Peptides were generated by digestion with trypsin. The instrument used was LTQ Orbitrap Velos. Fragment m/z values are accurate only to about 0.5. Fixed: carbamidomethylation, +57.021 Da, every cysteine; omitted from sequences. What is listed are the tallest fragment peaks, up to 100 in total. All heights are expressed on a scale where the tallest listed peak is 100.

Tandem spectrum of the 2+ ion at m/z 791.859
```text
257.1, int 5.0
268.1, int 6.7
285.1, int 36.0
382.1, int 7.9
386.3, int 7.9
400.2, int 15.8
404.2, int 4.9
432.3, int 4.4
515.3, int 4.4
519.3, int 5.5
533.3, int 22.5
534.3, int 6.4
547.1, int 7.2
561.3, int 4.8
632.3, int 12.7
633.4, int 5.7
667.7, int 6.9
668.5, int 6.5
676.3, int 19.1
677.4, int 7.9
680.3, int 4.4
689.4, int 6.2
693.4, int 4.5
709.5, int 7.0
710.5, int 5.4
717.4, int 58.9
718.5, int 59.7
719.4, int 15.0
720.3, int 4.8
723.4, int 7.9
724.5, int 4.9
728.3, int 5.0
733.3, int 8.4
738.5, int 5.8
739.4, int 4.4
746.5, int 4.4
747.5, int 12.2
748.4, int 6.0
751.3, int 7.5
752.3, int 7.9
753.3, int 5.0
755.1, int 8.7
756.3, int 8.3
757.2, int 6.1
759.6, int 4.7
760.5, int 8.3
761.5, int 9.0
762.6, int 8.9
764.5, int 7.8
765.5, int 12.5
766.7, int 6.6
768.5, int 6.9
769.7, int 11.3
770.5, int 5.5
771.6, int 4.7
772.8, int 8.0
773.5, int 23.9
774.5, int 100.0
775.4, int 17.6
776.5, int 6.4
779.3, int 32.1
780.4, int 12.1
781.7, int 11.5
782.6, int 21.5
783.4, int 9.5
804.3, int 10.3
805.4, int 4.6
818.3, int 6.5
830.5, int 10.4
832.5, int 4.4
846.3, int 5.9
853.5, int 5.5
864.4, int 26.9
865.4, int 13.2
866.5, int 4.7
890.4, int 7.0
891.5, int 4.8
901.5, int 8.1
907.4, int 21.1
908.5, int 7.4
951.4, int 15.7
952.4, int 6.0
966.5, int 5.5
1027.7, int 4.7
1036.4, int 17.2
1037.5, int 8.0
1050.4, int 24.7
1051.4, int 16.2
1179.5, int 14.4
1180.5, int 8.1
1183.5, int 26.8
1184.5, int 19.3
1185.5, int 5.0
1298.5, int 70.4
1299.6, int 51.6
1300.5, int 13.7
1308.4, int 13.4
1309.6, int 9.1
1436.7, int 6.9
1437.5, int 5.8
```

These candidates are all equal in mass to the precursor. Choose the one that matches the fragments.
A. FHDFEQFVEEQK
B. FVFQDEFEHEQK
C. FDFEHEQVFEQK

Candidate A.

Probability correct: 0.99
Labelled peaks: [(285.1, "b2"), (382.1, "b3-18"), (400.2, "b3"), (404.2, "y3"), (515.3, "y4-18"), (533.3, "y4"), (534.3, "y4+i"), (547.1, "b4"), (632.3, "y5"), (633.4, "y5+i"), (676.3, "b5"), (677.4, "b5+i"), (718.5, "y11^2"), (779.3, "y6"), (780.4, "y6+i"), (782.6, "precursor-18^2"), (804.3, "b6"), (805.4, "b6+i"), (890.4, "y7-17"), (891.5, "y7-17+i"), (907.4, "y7"), (908.5, "y7+i"), (951.4, "b7"), (952.4, "b7+i"), (1036.4, "y8"), (1037.5, "y8+i"), (1050.4, "b8"), (1051.4, "b8+i"), (1179.5, "b9"), (1180.5, "b9+i"), (1183.5, "y9"), (1184.5, "y9+i"), (1298.5, "y10"), (1299.6, "y10+i"), (1308.4, "b10"), (1309.6, "b10+i"), (1436.7, "b11"), (1437.5, "b11+i")]